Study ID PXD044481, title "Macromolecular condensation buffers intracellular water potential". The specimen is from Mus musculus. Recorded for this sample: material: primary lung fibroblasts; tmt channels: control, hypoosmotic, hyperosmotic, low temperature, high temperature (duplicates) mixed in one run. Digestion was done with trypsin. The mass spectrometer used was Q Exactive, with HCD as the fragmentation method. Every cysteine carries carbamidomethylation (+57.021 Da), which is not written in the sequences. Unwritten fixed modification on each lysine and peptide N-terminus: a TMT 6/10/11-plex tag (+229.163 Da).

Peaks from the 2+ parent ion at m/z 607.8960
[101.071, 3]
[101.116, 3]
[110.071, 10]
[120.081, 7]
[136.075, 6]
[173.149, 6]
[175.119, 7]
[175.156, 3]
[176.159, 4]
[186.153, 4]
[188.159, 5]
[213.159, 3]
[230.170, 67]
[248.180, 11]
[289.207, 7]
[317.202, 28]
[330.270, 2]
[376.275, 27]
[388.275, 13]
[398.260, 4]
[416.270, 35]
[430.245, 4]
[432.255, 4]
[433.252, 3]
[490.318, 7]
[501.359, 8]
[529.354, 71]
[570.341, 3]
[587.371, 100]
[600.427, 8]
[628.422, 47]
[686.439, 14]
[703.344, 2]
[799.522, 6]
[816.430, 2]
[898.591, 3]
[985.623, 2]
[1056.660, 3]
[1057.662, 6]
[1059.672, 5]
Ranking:
* SVLVPNK 0.99
Calculated monoisotopic mass: 1213.7800 Da; Precursor error: -2.1 ppm; Intensity explained: 82%; Cleavages seen: 6 of 6; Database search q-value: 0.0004; Organism: Mus musculus; Residues the ladder does not order: none
Ion assignments:
213.159: internal VL
230.170: whole tag
289.207: a1
317.202: b1
376.275: y1
388.275: a2
398.260: b2-18
416.270: b2
490.318: y2
501.359: a3
529.354: b3
570.341: y3-17
587.371: y3
600.427: a4
628.422: b4
686.439: y4
799.522: y5
898.591: y6